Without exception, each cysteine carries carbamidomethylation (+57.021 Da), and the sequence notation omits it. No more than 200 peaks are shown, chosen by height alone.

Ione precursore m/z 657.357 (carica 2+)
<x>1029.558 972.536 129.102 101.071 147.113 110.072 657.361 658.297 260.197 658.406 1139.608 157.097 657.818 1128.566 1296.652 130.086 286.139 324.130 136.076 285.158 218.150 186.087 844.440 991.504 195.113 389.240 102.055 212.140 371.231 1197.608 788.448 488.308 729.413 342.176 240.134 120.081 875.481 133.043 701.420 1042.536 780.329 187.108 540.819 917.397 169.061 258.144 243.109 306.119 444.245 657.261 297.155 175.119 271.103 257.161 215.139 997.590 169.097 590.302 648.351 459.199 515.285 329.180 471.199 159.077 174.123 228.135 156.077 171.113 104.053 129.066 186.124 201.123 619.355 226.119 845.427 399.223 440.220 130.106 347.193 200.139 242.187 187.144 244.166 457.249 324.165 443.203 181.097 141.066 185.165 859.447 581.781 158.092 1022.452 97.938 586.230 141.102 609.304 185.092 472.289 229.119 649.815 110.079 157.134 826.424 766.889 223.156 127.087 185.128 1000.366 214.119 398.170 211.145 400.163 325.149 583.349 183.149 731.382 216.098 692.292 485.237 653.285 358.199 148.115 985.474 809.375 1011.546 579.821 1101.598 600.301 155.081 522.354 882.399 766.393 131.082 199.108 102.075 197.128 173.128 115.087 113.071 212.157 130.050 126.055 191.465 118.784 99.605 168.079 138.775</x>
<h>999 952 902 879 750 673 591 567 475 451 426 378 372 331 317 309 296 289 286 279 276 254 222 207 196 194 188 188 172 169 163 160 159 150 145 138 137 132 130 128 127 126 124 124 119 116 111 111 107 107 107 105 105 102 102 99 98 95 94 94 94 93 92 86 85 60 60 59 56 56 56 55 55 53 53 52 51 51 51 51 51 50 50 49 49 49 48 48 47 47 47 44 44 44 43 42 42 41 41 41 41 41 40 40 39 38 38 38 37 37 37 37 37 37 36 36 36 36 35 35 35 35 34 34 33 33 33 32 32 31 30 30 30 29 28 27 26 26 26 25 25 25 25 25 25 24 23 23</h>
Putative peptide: VGQGPSSNVVEIK (0.99)
Mods: none | Theoretical neutral mass: 1312.6987 Da | Explained intensity: 49% | Backbone bonds with an ion: 10 of 12 | Stretches of unproven order: V1-G2, N8-V9
Fragment ions: 147.113 (y1), 260.197 (y2), 389.240 (y3), 488.308 (y4), 701.420 (y6), 788.448 (y7), 875.481 (y8), 972.536 (y9), 1029.558 (y10), 515.285 (y10++), 157.097 (b2), 285.158 (b3), 342.176 (b4), 130.086 (y1-NH3), 242.187 (y2-H2O), 371.231 (y3-H2O), 1011.546 (y10-H2O), 1139.608 (y11-H2O), 1197.608 (y12-NH3), 324.165 (b4-H2O), 325.149 (b4-NH3), 809.375 (b9-NH3), 129.102 (a2), 257.161 (a3), 648.351 (precursor-H2O++), 657.361 (precursor++), 127.087 (internal-GP-CO), 155.081 (internal-GP), 158.092 (internal-GQ-CO), 185.092 (internal-PS), 186.087 (internal-GQ), 186.124 (internal-NV-CO), 201.123 (internal-VE-CO), 214.119 (internal-NV), 229.119 (internal-VE), 243.109 (internal-GQG), 485.237 (internal-PSSNV), 101.071 (imm Q), 102.055 (imm E), 102.075 (imm Q iso1), 130.106 (a2 iso1), 148.115 (y1 iso1)

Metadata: The biological source of the sample is Nematostella vectensis. The protein sample was treated with trypsin for digestion. Source instrument: Q Exactive. These are deconvoluted peaks, so an ion of higher charge, the precursor included, can appear at its 1+ m/z.